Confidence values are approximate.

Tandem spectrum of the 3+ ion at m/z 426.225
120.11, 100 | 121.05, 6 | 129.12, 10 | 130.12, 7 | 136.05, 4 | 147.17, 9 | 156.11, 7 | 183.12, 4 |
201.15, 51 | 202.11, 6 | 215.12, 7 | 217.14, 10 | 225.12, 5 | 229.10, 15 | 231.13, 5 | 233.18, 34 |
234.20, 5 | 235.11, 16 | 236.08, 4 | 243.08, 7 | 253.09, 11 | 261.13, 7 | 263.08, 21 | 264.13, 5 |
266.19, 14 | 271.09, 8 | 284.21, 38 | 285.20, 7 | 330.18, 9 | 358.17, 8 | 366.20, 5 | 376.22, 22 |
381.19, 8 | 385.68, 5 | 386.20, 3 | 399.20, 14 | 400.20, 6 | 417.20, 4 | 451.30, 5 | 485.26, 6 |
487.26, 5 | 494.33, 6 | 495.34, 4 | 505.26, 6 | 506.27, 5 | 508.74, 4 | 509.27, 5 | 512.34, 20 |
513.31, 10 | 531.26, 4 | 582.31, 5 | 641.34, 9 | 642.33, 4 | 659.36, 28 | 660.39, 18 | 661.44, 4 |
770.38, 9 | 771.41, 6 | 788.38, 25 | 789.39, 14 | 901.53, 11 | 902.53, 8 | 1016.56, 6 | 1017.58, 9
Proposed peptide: LFDLEFLDHK (confident, 99%)
Formula: C61H89N13O17; Intensity explained: 57%; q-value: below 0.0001; Protein: GCN5-related N-acetyltransferase (Nmar_0309, A9A421); Position in protein: 238-247; Species: Nitrosopumilus maritimus; Neutral mass: 1275.653 Da
Peaks accounted for: y(1) at 147.17; y(2) at 284.21; y(3) at 399.20; y(4) at 512.34; y(5) at 659.36; y(5) 2+ at 330.18; y(6) at 788.38; y(7) at 901.53; y(7) 2+ at 451.30; y(8) at 1016.56; y(8) 2+ at 508.74; y(9) 2+ at 582.31; b(2) at 261.13; b(3) at 376.22; y(1)-H2O at 129.12; y(2)-H2O at 266.19; y(3)-H2O at 381.19; y(4)-H2O at 494.33; y(5)-H2O at 641.34; y(6)-H2O at 770.38; b(3)-H2O at 358.17; a(2) at 233.18; immonium F at 120.11; y(6) isotope at 789.39; y(7) isotope at 902.53

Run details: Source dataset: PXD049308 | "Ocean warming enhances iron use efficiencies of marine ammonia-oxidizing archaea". Material from Nitrosopumilus maritimus SCM1 was analysed. The sample: strain: SCM1; material: whole cells; medium: trace metal clean medium with 1 mM ammonia. Proteins were digested with trypsin. Instrument | Orbitrap Fusion. MS2 resolution: low (0.5 m/z tolerance).